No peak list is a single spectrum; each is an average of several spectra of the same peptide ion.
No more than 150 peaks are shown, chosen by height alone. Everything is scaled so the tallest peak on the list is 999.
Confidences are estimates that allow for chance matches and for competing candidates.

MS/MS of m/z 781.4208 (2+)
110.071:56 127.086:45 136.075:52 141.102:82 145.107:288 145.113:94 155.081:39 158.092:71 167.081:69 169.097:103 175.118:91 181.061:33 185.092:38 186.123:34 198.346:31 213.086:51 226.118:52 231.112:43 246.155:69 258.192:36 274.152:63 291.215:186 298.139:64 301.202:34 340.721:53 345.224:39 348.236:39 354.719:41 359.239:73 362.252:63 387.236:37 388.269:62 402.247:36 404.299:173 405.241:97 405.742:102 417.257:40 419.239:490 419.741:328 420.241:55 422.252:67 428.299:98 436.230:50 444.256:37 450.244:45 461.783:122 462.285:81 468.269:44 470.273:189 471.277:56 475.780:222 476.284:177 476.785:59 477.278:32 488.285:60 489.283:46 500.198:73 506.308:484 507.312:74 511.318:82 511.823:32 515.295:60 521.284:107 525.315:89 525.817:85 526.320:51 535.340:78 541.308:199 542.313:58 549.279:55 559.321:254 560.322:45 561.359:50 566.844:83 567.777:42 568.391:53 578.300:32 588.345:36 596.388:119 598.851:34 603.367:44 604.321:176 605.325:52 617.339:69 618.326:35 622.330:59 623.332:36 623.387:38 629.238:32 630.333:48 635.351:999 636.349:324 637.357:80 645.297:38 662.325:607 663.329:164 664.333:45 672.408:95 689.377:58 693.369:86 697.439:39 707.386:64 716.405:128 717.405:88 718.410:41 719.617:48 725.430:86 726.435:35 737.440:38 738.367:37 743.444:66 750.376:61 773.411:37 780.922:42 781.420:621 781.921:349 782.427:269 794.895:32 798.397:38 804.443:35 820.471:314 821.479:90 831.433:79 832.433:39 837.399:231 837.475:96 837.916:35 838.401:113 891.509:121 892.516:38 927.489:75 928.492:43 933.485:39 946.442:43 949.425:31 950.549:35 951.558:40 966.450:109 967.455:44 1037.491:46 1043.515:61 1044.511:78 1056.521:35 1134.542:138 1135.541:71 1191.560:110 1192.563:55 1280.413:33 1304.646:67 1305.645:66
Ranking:
1) [iTRAQ4plex]-ILGPAESDEFLAR	0.99
Modified residues: an iTRAQ 4-plex tag on the N-terminus
Theoretical neutral mass: 1560.8270 Da
Bonds covered: 12 of 12
Peak identities:
ion	m/z
y1	175.118
y2	246.155
y3	359.239
y4	506.308
y5	635.351
y6	750.376
y8	966.450
y9	1037.491
y10	1134.542
y10²⁺	567.777
y11	1191.560
y12	1304.646
b1	258.192
b3	428.299
b5	596.388
b6	725.430
b8	927.489
b9	1056.521
y1-NH3	158.092
y5-H2O	617.339
y5-NH3	618.326
y8-NH3	949.425
a5	568.391
a6	697.439
parent²⁺	781.420
int. GPA	226.118
int. PAE	298.139
int. PAESD	500.198
int. PAESDE	629.238
intact tag	145.107
y4 13C	507.312
y5 13C	636.349
y5 13C2	637.357
b6 13C	726.435
parent²⁺ 13C	781.921
parent²⁺ 13C2	782.427
b8 13C	928.492
y8 13C	967.455
y10 13C	1135.541
y11 13C	1192.563
y12 13C	1305.645

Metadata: Species sampled: Plasmodium falciparum. Peptide fragmentation: HCD.